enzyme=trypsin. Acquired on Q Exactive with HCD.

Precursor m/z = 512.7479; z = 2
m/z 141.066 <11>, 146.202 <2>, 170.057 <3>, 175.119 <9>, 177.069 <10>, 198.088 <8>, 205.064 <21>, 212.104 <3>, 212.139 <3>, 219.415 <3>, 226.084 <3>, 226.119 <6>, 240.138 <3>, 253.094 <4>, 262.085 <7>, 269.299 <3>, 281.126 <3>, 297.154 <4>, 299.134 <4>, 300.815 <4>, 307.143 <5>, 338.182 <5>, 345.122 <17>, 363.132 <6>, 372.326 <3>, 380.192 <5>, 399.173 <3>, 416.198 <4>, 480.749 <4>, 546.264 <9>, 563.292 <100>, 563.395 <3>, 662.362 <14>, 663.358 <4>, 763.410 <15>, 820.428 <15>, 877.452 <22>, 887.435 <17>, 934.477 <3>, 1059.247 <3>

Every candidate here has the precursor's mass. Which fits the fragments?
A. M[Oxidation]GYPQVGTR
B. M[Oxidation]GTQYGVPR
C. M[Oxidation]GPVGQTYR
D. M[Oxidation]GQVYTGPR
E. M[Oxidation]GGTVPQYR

Option E. Matched b and y ions stand at 4 for A, 4 for B, 5 for C, 5 for D and 10 for E.

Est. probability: 99%
Peaks accounted for:
  141.066 b2-CH4SO
  175.119 y1
  177.069 a2
  198.088 b3-CH4SO
  205.064 b2
  226.119 internal-PQ
  262.085 b3
  299.134 b4-CH4SO
  338.182 y2
  345.122 b4-H2O
  363.132 b4
  480.749 precursor-CH4SO(2+)
  546.264 y4-NH3
  563.292 y4
  662.362 y5
  763.410 y6
  820.428 y7
  877.452 y8